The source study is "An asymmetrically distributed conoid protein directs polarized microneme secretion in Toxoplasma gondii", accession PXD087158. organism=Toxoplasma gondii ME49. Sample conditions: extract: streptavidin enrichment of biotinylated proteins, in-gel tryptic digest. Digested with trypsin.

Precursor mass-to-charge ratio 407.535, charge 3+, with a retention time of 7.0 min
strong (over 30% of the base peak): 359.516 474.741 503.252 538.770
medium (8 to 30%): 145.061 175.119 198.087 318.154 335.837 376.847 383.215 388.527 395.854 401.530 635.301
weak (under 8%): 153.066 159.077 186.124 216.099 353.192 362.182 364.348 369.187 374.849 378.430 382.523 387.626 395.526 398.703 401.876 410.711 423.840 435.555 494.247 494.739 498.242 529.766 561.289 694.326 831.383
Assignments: {"175.119": "y1", "383.215": "y3", "498.242": "y4", "635.301": "y5", "318.154": "y5²⁺", "410.711": "y7²⁺", "474.741": "y9²⁺", "503.252": "y10²⁺", "335.837": "y10³⁺", "538.770": "y11²⁺", "359.516": "y11³⁺", "388.527": "y12³⁺", "145.061": "b2", "216.099": "b3", "362.182": "b9²⁺", "494.247": "y10-H2O²⁺", "494.739": "y10-NH3²⁺", "529.766": "y11-H2O²⁺", "198.087": "b3-H2O", "401.530": "parent-H2O³⁺", "159.077": "int SA", "186.124": "int GK"}
Best candidate: GSAGGAGKHDAHR, 99%
Calculated monoisotopic mass: 1219.5806 Da; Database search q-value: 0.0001; Organism: Toxoplasma gondii; Observed mass: 1219.583 Da; Residues whose order the peaks leave open: G5-A6, G7-K8, A11-H12